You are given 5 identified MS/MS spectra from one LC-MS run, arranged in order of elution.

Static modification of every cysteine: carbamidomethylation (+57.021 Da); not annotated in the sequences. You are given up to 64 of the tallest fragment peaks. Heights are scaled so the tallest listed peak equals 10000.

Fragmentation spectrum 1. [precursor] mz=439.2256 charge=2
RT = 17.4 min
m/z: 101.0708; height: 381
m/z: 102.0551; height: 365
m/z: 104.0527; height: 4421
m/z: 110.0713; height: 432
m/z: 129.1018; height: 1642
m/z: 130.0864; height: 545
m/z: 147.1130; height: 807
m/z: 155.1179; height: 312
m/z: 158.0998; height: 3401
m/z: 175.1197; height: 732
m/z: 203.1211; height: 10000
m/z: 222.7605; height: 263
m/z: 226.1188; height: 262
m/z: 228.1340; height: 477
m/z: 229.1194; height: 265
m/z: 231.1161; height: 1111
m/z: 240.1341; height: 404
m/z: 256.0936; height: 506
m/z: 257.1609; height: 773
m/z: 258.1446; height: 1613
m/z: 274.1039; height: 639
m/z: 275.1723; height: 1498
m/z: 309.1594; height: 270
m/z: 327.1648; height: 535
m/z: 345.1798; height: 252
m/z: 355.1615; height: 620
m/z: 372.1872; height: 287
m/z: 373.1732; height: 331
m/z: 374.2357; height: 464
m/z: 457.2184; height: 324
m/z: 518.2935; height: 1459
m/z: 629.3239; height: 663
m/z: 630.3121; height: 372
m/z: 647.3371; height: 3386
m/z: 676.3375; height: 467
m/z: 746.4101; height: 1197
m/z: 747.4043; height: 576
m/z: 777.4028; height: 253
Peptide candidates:
  MVEGSVQK (0.99)
Mass error: -1.0 ppm
Intensity explained: 78%
Bonds covered: 6 of 7
Protein: Elongation factor Ts (tsf, Q1LNF7)
Residues: 221-228
Species: Cupriavidus metallidurans
Assigned peaks:
m/z 101.07: imm(Q)
m/z 102.06: imm(E)
m/z 104.05: imm(M)
m/z 129.10: y(1)-H2O+
m/z 130.09: y(1)-NH3+
m/z 147.11: y(1)+
m/z 203.12: a(2)+
m/z 228.13: internal VQ
m/z 229.12: internal VE
m/z 231.12: b(2)+
m/z 256.09: internal EGS-H2O
m/z 257.16: y(2)-H2O+
m/z 258.14: y(2)-NH3+
m/z 274.10: internal EGS
m/z 275.17: y(2)+
m/z 372.19: internal GSVQ
m/z 373.17: internal VEGS
m/z 374.24: y(3)+
m/z 518.29: y(5)+
m/z 629.32: y(6)-H2O+
m/z 630.31: y(6)-NH3+
m/z 647.34: y(6)+
m/z 746.41: y(7)+

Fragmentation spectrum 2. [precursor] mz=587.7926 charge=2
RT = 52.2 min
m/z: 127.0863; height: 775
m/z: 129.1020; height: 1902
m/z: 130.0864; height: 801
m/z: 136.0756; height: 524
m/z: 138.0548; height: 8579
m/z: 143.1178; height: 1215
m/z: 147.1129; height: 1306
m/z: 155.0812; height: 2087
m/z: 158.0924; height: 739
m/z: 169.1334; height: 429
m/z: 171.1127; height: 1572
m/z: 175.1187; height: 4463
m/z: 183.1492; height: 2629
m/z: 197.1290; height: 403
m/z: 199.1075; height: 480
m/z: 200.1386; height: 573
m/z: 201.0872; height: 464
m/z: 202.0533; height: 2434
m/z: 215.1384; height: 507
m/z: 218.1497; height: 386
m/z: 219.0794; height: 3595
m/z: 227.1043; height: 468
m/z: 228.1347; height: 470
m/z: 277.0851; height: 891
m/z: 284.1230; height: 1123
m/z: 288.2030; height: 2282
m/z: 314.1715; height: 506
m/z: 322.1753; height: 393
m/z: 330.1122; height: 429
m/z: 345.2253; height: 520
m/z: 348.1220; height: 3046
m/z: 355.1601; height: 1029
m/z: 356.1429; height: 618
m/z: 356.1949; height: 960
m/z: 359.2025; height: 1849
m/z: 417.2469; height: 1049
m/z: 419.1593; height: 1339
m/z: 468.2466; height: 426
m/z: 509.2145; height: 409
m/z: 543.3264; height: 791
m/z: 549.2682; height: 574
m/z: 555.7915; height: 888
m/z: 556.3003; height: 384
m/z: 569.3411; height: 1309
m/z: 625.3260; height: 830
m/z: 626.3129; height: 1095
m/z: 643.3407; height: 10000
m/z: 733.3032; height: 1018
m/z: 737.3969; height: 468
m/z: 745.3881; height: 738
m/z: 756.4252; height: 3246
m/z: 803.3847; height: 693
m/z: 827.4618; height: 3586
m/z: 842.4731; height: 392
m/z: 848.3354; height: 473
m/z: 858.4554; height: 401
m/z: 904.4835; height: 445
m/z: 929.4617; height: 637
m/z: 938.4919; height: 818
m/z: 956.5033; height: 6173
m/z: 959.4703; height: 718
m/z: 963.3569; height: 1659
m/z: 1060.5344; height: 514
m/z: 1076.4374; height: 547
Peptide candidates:
  AM(+15.99)EALPEELR (0.99)
Mass error: +0.6 ppm
Intensity explained: 57%
Bonds covered: 7 of 9
Protein: RNA polymerase sigma factor (rpoE, Q1LKM4)
Residues: 136-145
Species: Cupriavidus metallidurans
Assigned peaks:
m/z 155.08: b(2)-CH4SO+
m/z 158.09: y(1)-NH3+
m/z 175.12: y(1)+
m/z 199.11: internal PE-CO
m/z 201.09: internal EA
m/z 219.08: b(2)+
m/z 227.10: internal PE
m/z 277.09: internal M(+15.99)E
m/z 284.12: b(3)-CH4SO+
m/z 288.20: y(2)+
m/z 314.17: internal EAL
m/z 322.18: y(5)++
m/z 330.11: b(3)-H2O+
m/z 348.12: b(3)+
m/z 355.16: b(4)-CH4SO+
m/z 356.14: internal PEE
m/z 417.25: y(3)+
m/z 419.16: b(4)+
m/z 468.25: b(5)-CH4SO+
m/z 555.79: parent-CH4SO++
m/z 625.33: y(5)-H2O+
m/z 626.31: y(5)-NH3+
m/z 643.34: y(5)+
m/z 756.43: y(6)+
m/z 827.46: y(7)+
m/z 938.49: y(8)-H2O+
m/z 956.50: y(8)+

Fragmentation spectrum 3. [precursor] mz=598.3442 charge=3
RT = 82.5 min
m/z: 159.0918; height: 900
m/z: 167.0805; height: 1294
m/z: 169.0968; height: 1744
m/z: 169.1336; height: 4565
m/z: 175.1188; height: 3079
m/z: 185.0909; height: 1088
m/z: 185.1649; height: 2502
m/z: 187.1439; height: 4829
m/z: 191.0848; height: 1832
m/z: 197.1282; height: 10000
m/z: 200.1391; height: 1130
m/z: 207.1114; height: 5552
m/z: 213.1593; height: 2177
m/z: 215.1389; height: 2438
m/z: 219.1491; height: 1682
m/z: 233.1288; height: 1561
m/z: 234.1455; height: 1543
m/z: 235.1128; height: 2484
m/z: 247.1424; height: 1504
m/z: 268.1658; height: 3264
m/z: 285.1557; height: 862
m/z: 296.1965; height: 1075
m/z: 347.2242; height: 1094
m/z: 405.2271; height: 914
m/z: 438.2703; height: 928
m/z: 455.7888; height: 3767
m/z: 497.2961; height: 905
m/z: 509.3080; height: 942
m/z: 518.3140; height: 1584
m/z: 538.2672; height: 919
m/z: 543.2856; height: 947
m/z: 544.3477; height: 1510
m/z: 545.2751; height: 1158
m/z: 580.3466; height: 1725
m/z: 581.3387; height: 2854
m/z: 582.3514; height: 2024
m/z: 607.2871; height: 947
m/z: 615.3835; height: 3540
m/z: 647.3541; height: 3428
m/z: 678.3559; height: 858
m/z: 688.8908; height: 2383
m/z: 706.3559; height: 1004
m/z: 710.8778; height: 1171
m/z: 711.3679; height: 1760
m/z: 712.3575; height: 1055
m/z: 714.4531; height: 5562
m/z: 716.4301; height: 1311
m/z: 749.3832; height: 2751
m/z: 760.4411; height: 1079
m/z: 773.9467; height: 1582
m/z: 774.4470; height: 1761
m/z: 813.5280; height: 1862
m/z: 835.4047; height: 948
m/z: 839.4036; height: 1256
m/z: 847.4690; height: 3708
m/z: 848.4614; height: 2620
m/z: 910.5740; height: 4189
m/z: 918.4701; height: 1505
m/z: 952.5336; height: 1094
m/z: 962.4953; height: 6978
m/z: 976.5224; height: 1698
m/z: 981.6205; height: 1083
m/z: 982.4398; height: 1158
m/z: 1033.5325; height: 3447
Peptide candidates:
  VFAVSGGLPLAQRPPQR (0.90)
Mass error: -0.0 ppm
Intensity explained: 12%
Bonds covered: 4 of 16
Protein: 2-hydroxychromene-2-carboxylate isomerase (Rmet_2968, Q1LJ35)
Residues: 44-60
Species: Cupriavidus metallidurans
Assigned peaks:
m/z 175.12: y(1)+
m/z 219.15: a(2)+
m/z 247.14: b(2)+
m/z 543.29: b(6)-H2O+
m/z 688.89: y(13)++
m/z 773.95: y(15)++
m/z 774.45: y(15)++ iso1
m/z 847.47: y(16)++

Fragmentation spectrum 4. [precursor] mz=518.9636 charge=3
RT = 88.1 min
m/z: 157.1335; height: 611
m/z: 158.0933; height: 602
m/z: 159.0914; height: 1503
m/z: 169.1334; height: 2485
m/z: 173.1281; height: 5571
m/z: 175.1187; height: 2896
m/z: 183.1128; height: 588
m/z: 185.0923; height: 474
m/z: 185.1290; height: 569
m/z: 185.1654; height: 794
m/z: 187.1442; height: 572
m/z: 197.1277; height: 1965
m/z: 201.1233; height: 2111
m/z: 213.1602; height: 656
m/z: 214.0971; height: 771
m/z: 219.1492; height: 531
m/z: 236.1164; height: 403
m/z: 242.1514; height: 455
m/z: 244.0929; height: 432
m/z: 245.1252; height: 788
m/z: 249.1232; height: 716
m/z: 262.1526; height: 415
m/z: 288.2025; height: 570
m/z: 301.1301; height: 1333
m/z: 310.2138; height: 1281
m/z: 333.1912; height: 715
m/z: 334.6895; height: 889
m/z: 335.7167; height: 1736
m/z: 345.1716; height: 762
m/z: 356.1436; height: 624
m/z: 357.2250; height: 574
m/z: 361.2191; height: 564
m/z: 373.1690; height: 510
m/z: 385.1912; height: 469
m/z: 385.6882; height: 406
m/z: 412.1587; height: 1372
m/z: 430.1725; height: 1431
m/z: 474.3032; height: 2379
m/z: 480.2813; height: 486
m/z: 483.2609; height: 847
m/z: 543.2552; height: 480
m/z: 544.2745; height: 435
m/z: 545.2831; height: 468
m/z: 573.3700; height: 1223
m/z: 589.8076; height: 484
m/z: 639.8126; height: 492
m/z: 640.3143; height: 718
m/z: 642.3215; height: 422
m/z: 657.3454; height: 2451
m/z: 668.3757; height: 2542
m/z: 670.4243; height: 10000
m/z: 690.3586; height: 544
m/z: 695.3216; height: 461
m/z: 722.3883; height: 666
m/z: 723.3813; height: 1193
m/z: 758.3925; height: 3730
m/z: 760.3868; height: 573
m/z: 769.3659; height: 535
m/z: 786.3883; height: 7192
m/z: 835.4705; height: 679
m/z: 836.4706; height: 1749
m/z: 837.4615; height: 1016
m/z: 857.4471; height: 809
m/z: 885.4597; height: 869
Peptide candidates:
  RVTWNEVPVLVSR (0.99)
Mass error: +0.7 ppm
Intensity explained: 70%
Bonds covered: 9 of 12
Protein: GCN5-related N-acetyltransferase (Rmet_2776, Q1LJM7)
Residues: 173-185
Species: Cupriavidus metallidurans
Assigned peaks:
m/z 158.09: y(1)-NH3+
m/z 159.09: imm(W)
m/z 169.13: internal VP-CO
m/z 173.13: internal VT-CO
m/z 175.12: y(1)+
m/z 183.11: internal VT-H2O
m/z 185.17: internal VL-CO
m/z 197.13: internal VP
m/z 201.12: internal VT
m/z 213.16: internal VL
m/z 244.09: internal NE
m/z 245.13: y(2)-NH3+
m/z 262.15: y(2)+
m/z 301.13: internal WN
m/z 310.21: internal PVL
m/z 335.72: y(6)++
m/z 357.23: b(3)+
m/z 361.22: y(3)+
m/z 412.16: internal WNE-H2O
m/z 430.17: internal WNE
m/z 474.30: y(4)+
m/z 573.37: y(5)+
m/z 640.31: b(5)-NH3+
m/z 657.35: b(5)+
m/z 670.42: y(6)+
m/z 758.39: a(6)+
m/z 769.37: b(6)-NH3+
m/z 786.39: b(6)+
m/z 885.46: b(7)+

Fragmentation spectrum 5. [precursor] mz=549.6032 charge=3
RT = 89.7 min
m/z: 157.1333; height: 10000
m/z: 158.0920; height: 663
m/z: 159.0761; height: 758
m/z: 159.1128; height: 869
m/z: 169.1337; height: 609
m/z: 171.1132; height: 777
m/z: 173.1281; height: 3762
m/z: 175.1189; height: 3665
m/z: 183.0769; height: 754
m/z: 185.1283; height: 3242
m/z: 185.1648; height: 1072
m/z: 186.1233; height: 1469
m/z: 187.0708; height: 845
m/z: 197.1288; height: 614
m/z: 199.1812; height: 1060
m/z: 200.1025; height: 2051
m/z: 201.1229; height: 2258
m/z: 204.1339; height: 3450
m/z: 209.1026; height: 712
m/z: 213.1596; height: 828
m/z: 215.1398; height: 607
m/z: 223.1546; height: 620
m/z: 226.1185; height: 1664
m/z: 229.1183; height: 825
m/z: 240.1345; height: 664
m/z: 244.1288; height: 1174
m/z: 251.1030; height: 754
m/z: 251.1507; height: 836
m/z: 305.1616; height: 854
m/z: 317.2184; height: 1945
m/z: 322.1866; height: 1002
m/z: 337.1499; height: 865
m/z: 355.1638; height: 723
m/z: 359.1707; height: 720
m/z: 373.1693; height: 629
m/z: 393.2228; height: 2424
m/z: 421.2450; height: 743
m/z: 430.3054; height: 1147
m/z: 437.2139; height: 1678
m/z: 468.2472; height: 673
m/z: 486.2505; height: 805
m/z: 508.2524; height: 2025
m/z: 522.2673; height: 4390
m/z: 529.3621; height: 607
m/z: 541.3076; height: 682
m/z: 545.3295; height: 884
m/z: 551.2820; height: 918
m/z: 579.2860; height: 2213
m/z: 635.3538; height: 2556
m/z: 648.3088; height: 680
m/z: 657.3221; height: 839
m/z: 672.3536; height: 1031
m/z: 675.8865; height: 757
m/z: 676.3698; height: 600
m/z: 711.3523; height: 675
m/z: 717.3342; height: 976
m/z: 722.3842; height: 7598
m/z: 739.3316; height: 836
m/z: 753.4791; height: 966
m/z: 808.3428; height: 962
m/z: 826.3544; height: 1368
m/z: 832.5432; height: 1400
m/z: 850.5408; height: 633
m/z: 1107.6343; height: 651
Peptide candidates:
  DALHAACSVSLEAFR (0.99)
Mass error: -0.3 ppm
Intensity explained: 36%
Bonds covered: 12 of 14
Protein: Methionine--tRNA ligase (metG, Q1LJN4)
Residues: 475-489
Species: Cupriavidus metallidurans
Assigned peaks:
m/z 158.09: y(1)-NH3+
m/z 159.08: a(2)+
m/z 175.12: y(1)+
m/z 187.07: b(2)+
m/z 305.16: y(2)-NH3+
m/z 322.19: y(2)+
m/z 393.22: y(3)+
m/z 437.21: b(4)+
m/z 508.25: b(5)+
m/z 522.27: y(4)+
m/z 579.29: b(6)+
m/z 635.35: y(5)+
m/z 722.38: y(6)+
m/z 739.33: b(7)+
m/z 808.34: b(8)-H2O+
m/z 826.35: b(8)+

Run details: The sample is from Cupriavidus metallidurans CH34. Recorded for this sample: medium: Tris-buffered mineral salt medium with sodium gluconate. Enzyme: trypsin. Spectra were recorded on Orbitrap Exploris 480 using HCD fragmentation.